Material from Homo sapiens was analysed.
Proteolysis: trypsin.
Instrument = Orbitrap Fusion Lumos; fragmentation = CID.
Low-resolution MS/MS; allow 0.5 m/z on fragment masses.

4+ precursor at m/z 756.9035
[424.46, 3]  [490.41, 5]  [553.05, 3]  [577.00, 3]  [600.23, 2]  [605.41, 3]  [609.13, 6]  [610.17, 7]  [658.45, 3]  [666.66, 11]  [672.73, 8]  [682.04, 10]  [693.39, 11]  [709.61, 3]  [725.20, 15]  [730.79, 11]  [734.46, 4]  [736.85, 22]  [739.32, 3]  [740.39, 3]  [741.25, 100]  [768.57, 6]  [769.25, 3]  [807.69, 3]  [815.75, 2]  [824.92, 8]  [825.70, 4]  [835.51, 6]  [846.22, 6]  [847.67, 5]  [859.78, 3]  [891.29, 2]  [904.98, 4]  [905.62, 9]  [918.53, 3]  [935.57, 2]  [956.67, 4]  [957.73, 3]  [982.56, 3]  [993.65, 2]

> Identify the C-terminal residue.
K, lysine.

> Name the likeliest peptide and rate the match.
(+229.16)-K(+229.16)FIQENIFGIC(+57.02)PHM(+15.99)TEDNK(+229.16) [almost certain]

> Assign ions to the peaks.
490.41 y2 | 605.41 y3 | 666.66 b7++ | 682.04 b13+++ | 730.79 b14+++ | 768.57 b9++ | 835.51 y5 | 847.67 b3 | 982.56 y6

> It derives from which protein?
Protein disulfide-isomerase A3 (PDIA3, P30101), residues 234 to 252.

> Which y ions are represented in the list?
y2, y3, y5 and y6.

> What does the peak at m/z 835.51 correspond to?
The signal at m/z 835.51 corresponds to y5, namely the last 5 residues (TEDNK), charge 1+.